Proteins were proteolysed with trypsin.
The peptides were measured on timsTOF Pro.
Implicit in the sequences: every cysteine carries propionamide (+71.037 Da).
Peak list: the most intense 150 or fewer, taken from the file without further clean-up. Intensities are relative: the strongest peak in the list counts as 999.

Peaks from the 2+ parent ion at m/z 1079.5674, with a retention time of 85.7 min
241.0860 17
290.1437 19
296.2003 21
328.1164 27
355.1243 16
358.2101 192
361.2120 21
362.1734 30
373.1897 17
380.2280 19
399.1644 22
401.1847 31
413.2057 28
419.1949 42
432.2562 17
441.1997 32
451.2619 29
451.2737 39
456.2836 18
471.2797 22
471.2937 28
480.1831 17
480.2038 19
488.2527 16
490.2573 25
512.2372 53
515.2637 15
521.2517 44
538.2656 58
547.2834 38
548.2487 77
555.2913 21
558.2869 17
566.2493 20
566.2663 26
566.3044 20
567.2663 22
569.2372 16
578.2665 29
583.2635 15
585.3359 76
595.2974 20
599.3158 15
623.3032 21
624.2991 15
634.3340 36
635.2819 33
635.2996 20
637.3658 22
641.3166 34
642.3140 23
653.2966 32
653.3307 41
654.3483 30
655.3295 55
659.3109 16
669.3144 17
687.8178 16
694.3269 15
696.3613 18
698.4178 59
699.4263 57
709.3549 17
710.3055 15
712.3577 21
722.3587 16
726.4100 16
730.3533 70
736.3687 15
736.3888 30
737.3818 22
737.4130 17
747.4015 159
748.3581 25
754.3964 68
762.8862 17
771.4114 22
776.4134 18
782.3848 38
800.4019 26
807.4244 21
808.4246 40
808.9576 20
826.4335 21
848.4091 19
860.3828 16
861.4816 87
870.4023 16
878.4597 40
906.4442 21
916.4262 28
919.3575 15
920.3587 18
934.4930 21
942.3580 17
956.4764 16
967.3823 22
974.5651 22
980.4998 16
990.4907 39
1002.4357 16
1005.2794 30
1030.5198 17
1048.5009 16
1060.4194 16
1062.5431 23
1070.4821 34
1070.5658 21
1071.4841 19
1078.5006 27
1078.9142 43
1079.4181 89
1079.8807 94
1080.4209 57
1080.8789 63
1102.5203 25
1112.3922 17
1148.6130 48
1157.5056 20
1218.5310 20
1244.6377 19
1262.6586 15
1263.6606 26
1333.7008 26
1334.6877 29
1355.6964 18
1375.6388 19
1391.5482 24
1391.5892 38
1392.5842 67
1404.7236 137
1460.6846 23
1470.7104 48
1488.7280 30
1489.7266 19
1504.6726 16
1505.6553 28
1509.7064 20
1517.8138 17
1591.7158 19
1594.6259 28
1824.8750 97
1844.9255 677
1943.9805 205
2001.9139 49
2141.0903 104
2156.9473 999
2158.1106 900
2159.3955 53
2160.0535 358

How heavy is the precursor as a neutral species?
From (m/z − 1.00728) × 2 we get 2157.120 Da.

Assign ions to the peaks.
b3-H2O+ (296.2003); int. PDD (328.1164); y3+ (358.2101); int. TVPD (413.2057); int. PDDI (441.1997); y4+ (471.2937); int. PDDIA (512.2372); y9-NH3++ (566.3044); y5+ (585.3359); b6-H2O+ (623.3032); b6+ (641.3166); b6+ 13C (642.3140); y6+ (698.4178); b7-H2O+ (736.3888); b7+ (754.3964); b8-H2O+ (807.4244); y14-NH3++ (808.4246); y7+ (861.4816); b9-H2O+ (878.4597); y8+ (974.5651); precursor-H2O++ (1070.5658); y9+ (1148.6130); y10+ (1262.6586); y11+ (1333.7008); y12+ (1404.7236); b13+ (1460.6846); y13+ (1517.8138); y16+ (1844.9255); y17+ (1943.9805); precursor+ (2158.1106)

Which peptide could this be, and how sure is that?
LTVPDDIAANCIYLNIPNK
Conf.: 0.99

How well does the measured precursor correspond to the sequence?
With a calculated m/z of 1079.5643, the error comes to +2.9 ppm.

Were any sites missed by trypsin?
No.

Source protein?
N(G),N(G)-dimethylarginine dimethylaminohydrolase 1 (DDAH1, O94760), residues 212 to 230.

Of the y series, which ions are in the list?
y3, y4, y5, y6, y7, y8, y9, y10, y11, y12, y13, y16 and y17.